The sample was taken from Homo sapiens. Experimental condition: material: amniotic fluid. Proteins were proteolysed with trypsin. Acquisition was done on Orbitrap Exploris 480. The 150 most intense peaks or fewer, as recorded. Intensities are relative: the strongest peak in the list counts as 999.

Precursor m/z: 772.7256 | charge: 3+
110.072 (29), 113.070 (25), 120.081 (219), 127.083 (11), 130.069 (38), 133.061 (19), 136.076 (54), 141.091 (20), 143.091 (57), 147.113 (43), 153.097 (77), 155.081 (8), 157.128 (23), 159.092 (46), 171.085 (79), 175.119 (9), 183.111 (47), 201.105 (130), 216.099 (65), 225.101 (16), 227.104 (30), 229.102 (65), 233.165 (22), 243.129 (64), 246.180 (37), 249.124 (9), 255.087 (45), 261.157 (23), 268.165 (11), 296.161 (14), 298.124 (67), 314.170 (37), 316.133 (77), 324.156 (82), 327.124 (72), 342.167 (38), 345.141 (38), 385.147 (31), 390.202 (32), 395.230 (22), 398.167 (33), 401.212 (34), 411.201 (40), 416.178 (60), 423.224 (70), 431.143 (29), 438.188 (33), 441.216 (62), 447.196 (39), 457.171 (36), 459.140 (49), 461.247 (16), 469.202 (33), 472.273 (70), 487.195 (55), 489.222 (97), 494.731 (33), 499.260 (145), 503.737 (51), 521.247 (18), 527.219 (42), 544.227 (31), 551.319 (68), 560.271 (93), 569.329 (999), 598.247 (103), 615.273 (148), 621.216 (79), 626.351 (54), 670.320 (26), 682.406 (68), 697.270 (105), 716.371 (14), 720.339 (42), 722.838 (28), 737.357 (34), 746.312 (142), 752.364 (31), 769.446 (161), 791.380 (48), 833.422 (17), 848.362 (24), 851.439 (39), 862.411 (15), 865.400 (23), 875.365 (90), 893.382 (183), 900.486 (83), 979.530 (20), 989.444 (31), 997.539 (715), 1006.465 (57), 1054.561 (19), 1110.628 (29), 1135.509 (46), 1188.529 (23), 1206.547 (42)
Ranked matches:
  [Carbamidomethyl]-GTEAAGAMFLEAIPMSIPPEVK: 0.50
  GTE[Carbamidomethyl]AAGAMFLEAIPMSIPPEVK: 0.10
Localization is not certain.
Precursor neutral mass: 2315.155 Da
Ions assigned for the first candidate:
147.113  y1
246.180  y2
472.273  y4
569.329  y5
682.406  y6
769.446  y7
900.486  y8
997.539  y9
1110.628  y10
216.099  b2
345.141  b3
416.178  b4
615.273  b7
746.312  b8
893.382  b9
1006.465  b10
1135.509  b11
1206.547  b12
551.319  y5-H2O
979.530  y9-H2O
398.167  b4-H2O
469.202  b5-H2O
875.365  b9-H2O
1188.529  b12-H2O
201.105  int PM-CO
227.104  int PE
229.102  int PM
233.165  int FL-CO
261.157  int FL
296.161  int LEA-H2O
298.124  int PMS-H2O
314.170  int LEA
316.133  int PMS
324.156  int PPE
390.202  int FLE
395.230  int SIPP
423.224  int PPEV
521.247  int MFLE
120.081  imm. F